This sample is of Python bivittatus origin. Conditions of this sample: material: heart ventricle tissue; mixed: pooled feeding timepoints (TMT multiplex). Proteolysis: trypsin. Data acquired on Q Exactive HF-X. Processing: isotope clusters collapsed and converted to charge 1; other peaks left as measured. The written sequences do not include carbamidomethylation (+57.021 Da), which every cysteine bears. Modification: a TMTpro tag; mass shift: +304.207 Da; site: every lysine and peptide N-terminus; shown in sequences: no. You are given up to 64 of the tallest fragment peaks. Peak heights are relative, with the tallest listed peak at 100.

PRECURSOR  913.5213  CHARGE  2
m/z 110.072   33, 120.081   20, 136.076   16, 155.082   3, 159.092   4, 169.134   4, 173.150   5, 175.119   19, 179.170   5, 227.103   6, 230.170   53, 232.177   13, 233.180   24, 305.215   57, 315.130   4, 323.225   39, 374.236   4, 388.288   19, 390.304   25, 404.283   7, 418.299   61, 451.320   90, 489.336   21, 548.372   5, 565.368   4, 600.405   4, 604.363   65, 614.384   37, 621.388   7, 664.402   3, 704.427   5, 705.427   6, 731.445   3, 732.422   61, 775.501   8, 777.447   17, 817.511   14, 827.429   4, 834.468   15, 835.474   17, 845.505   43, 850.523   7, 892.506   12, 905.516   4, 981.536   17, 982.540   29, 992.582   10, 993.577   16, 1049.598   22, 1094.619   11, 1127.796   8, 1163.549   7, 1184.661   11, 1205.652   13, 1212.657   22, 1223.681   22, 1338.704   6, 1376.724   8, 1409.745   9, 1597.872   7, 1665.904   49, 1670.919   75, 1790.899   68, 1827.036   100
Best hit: LADQIFGYYK [99%]
Elemental formula: C75[13C]14H134N14[15N]4O22 | Error: +0.5 ppm | Share of listed intensity explained: 47% | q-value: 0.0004 | Source protein: Cytoplasmic FMR1-interacting protein (CYFIP1, A0A9F2R9E5)
Fragment ions:
m/z 110.072   33 none, 120.081   20 immonium F, 136.076   16 immonium Y, 155.082   3 none, 159.092   4 none, 169.134   4 none, 173.150   5 none, 175.119   19 none, 179.170   5 none, 227.103   6 none, 230.170   53 none, 232.177   13 none, 233.180   24 none, 305.215   57 intact tag, 315.130   4 internal-ADQ, 323.225   39 none, 374.236   4 none, 388.288   19 none, 390.304   25 a1, 404.283   7 none, 418.299   61 b1, 451.320   90 y1, 489.336   21 b2, 548.372   5 none, 565.368   4 none, 600.405   4 none, 604.363   65 b3, 614.384   37 y2, 621.388   7 none, 664.402   3 none, 704.427   5 a4, 705.427   6 none, 731.445   3 none, 732.422   61 b4, 775.501   8 none, 777.447   17 y3, 817.511   14 a5, 827.429   4 none, 834.468   15 y4, 835.474   17 none, 845.505   43 b5, 850.523   7 none, 892.506   12 none, 905.516   4 none, 981.536   17 y5, 982.540   29 none, 992.582   10 b6, 993.577   16 none, 1049.598   22 b7, 1094.619   11 y6, 1127.796   8 none, 1163.549   7 none, 1184.661   11 a8, 1205.652   13 y7-NH3, 1212.657   22 b8, 1223.681   22 none, 1338.704   6 none, 1376.724   8 none, 1409.745   9 none, 1597.872   7 none, 1665.904   49 none, 1670.919   75 none, 1790.899   68 none, 1827.036   100 none